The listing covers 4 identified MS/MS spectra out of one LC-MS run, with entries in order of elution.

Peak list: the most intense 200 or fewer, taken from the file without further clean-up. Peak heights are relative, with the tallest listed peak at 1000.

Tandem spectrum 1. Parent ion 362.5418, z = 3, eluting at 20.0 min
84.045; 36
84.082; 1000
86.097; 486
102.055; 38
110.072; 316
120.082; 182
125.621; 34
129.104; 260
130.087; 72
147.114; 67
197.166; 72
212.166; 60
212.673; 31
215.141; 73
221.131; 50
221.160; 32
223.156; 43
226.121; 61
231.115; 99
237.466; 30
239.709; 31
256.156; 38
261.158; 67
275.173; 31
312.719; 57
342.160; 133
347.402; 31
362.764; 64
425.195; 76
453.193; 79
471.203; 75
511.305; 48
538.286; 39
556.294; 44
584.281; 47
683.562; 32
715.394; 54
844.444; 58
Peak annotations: 84.05 (imm(E-H2O)), 84.08 (imm(K-NH3)), 86.10 (imm(L/I)), 102.06 (imm(E)), 110.07 (imm(H)), 120.08 (imm(F)), 129.10 (y1-H2O), 130.09 (y1-NH3), 147.11 (y1), 256.16 (y4(2+)), 261.16 (y2), 342.16 (GFH internal), 471.20 (EGFH internal), 511.31 (y4), 715.39 (y6), 844.44 (y7)
Peptide: KIEGFHINK (confidence 99%)
Theoretical neutral mass: 1084.6029 Da

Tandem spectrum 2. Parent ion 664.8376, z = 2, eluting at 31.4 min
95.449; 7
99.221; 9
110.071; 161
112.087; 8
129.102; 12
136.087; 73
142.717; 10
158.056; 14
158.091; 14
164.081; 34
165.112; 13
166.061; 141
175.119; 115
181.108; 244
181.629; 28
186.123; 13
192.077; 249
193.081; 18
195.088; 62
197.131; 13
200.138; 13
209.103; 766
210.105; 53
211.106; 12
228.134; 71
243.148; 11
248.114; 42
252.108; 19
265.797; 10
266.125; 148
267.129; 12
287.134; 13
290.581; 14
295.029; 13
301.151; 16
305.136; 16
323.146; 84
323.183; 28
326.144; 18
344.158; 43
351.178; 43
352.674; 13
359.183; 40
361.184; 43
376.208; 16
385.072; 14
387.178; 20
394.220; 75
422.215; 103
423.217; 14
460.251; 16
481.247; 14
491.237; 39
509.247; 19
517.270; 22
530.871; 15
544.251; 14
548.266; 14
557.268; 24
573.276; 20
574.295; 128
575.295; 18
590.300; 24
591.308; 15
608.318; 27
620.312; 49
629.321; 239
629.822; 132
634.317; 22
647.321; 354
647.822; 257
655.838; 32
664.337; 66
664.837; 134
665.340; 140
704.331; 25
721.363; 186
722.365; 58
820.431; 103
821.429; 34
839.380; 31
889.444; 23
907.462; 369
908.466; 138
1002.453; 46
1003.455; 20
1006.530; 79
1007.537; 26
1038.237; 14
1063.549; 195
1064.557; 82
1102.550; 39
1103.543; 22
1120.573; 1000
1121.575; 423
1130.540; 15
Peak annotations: 110.07 (imm(H)), 112.09 (imm(R-NH3)), 158.09 (y1-NH3), 175.12 (y1), 181.11 (a2), 195.09 (HG internal), 209.10 (b2), 210.11 (b2 iso1), 211.11 (b2 iso2), 248.11 (b3-H2O), 252.11 (HGG internal), 266.13 (b3), 267.13 (b3 iso1), 287.13 (y2-NH3), 301.15 (GGVS internal), 305.14 (b4-H2O), 323.15 (b4), 344.16 (y3-NH3), 351.18 (HGGV internal), 352.67 (y7-NH3(2+)), 361.18 (y3), 394.22 (a5), 422.22 (b5), 423.22 (b5 iso1), 460.25 (y4), 491.24 (b6-H2O), 509.25 (b6), 517.27 (y5), 557.27 (y6-NH3), 574.30 (y6), 575.30 (y6 iso1), 590.30 (b7-H2O), 591.31 (b7-H2O iso1), 608.32 (b7), 620.31 (y13-H2O(2+)), 629.32 (y13(2+)), 629.82 (y13(2+) iso1), 655.84 (p-H2O(2+)), 664.84 (p(2+)), 665.34 (p(2+) iso1), 704.33 (y7-NH3), 721.36 (y7), 722.37 (y7 iso1), 820.43 (y8), 821.43 (y8 iso1), 889.44 (y9-H2O), 907.46 (y9), 908.47 (y9 iso1), 1006.53 (y10), 1007.54 (y10 iso1), 1063.55 (y11), 1064.56 (y11 iso1), 1120.57 (y12), 1121.58 (y12 iso1)
Peptide: AHGGVSVFGGVGER (confidence 99%)
Theoretical neutral mass: 1327.6633 Da | From protein: ATP synthase subunit beta, chloroplastic (atpB, P19366) | Position in protein: 192-205

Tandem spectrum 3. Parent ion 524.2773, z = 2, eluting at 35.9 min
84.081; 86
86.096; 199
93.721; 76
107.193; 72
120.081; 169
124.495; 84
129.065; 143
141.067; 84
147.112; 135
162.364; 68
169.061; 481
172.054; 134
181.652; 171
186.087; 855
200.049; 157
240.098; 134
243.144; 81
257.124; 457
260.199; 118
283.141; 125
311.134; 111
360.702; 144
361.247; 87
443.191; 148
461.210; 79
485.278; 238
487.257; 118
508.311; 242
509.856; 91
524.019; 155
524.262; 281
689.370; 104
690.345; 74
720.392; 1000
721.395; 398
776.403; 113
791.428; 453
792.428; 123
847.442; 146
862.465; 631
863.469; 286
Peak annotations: 84.08 (imm(K-NH3)), 86.10 (imm(L/I)), 120.08 (imm(F)), 147.11 (y1), 169.06 (b2-NH3), 186.09 (b2), 240.10 (b3-NH3), 257.12 (b3), 260.20 (y2), 311.13 (b4-NH3), 360.70 (y6(2+)), 361.25 (y3), 487.26 (y9-NH3(2+)), 508.31 (y4), 720.39 (y6), 721.40 (y6 iso1), 791.43 (y7), 792.43 (y7 iso1), 862.47 (y8), 863.47 (y8 iso1)
Peptide: GQAAPDFTLK (confidence 99%)
Theoretical neutral mass: 1046.5397 Da

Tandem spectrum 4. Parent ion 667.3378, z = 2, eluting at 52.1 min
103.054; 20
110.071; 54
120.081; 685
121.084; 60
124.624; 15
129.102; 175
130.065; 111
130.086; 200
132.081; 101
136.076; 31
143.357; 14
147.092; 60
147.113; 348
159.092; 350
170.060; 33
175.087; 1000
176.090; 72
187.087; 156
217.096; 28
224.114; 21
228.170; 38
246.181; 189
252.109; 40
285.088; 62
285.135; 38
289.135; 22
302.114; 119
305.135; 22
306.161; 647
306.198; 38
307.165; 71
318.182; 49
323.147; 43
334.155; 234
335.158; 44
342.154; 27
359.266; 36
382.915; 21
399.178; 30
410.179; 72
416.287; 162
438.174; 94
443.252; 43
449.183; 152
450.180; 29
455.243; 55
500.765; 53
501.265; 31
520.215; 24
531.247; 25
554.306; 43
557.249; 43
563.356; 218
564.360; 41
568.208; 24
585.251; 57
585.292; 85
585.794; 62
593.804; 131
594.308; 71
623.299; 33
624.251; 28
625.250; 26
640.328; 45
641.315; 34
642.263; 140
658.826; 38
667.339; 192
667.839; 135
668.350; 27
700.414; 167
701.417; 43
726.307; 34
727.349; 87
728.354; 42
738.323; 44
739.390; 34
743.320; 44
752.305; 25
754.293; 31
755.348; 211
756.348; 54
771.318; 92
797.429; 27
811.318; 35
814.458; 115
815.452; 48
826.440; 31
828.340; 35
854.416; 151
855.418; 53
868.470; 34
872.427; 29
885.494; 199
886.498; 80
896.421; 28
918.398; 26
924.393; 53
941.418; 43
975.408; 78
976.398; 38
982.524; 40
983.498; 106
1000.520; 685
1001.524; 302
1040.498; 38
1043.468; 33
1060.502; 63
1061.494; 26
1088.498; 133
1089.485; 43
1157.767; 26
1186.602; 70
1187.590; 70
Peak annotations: 110.07 (imm(H)), 120.08 (imm(F)), 121.08 (imm(F) iso1), 129.10 (y1-H2O), 130.09 (y1-NH3), 147.11 (y1), 159.09 (imm(W)), 224.11 (NH-CO internal), 228.17 (y2-H2O), 246.18 (y2), 252.11 (NH internal), 285.14 (HF internal), 302.11 (WD internal), 306.16 (a2), 307.17 (a2 iso1), 318.18 (FGL internal), 323.15 (ANH internal), 334.16 (b2), 335.16 (b2 iso1), 342.15 (HFG internal), 359.27 (y3), 399.18 (NHF internal), 416.29 (y4), 438.17 (DANH internal), 443.25 (y8(2+)), 449.18 (b3), 455.24 (HFGL internal), 500.77 (y9(2+)), 501.27 (y9(2+) iso1), 520.22 (b4), 563.36 (y5), 564.36 (y5 iso1), 585.29 (y10-NH3(2+)), 585.79 (y10-NH3(2+) iso1), 593.80 (y10(2+)), 594.31 (y10(2+) iso1), 658.83 (p-NH3(2+)), 667.34 (p(2+)), 667.84 (p(2+) iso1), 700.41 (y6), 701.42 (y6 iso1), 754.29 (b6-NH3), 771.32 (b6), 797.43 (y7-NH3), 814.46 (y7), 868.47 (y8-NH3), 885.49 (y8), 886.50 (y8 iso1), 918.40 (b7), 975.41 (b8), 983.50 (y9-NH3), 1000.52 (y9), 1001.52 (y9 iso1), 1060.50 (a9), 1088.50 (b9), 1186.60 (y10)
Peptide: FWDANHFGLVK (confidence 99%)
Theoretical neutral mass: 1332.6615 Da

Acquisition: Species sampled: Arabidopsis thaliana. Recorded for this sample: material: seedlings; time: 1 week old; genotype: gyf-1 complemented with pGYF1-GYF1-GFP; treatment: GFP-Trap pull-down; extract: GFP-Trap immunoprecipitate, on-bead digest. The digestion used trypsin. The measurements used Orbitrap Eclipse as the mass spectrometer and HCD for fragmentation.